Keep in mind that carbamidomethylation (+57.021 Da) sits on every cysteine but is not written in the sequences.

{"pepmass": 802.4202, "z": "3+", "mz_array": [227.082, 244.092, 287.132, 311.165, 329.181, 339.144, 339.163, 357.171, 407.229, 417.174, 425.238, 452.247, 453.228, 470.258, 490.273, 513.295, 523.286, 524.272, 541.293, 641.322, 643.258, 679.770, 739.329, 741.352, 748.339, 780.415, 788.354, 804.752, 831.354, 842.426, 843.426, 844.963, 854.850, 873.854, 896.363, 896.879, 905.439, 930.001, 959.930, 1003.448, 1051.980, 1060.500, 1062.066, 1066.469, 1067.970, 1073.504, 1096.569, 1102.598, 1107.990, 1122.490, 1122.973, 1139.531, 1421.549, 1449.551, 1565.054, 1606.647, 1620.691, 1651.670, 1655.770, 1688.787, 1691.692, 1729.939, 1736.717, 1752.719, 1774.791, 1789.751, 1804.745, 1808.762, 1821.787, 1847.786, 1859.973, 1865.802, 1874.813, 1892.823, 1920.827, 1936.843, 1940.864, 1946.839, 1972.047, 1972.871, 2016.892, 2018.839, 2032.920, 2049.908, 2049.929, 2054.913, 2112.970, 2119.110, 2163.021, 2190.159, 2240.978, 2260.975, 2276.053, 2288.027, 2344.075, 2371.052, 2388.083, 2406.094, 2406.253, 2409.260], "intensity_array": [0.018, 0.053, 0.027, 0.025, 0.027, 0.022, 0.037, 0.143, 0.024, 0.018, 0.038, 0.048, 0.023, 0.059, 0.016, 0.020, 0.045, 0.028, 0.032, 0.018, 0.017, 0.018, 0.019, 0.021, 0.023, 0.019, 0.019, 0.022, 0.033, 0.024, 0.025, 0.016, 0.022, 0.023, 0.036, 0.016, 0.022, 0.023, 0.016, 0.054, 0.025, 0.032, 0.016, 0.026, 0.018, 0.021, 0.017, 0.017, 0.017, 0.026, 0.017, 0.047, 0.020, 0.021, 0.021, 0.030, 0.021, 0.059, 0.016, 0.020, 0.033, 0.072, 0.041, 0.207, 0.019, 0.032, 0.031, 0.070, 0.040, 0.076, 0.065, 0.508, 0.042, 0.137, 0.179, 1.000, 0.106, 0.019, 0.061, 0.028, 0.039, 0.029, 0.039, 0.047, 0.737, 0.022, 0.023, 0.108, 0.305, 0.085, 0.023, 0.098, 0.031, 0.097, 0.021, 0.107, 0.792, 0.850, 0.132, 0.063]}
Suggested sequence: SQAFLEAVAEEKPHVKPYFSK
Match confidence: tentative
Precursor neutral mass: 2404.239 Da
Peak annotations: 287.132 (b3); 417.174 (b4-NH3); 641.322 (y5); 780.415 (y13²⁺); 930.001 (y16²⁺); 1102.598 (y9); 1729.939 (y15); 1972.047 (y17); 2119.110 (y18); 2190.159 (y19)

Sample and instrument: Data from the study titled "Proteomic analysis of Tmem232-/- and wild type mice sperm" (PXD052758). Sample species: Mus musculus. Recorded for this sample: material: sperm from caudal epididymis; time: 8 weeks old; multiplexed genotypes: Tmem232 knockout and wild type. Digestion: trypsin. The experiment used timsTOF Pro as its mass spectrometer. Fragments with a clear isotope pattern were recalculated as singly charged ions.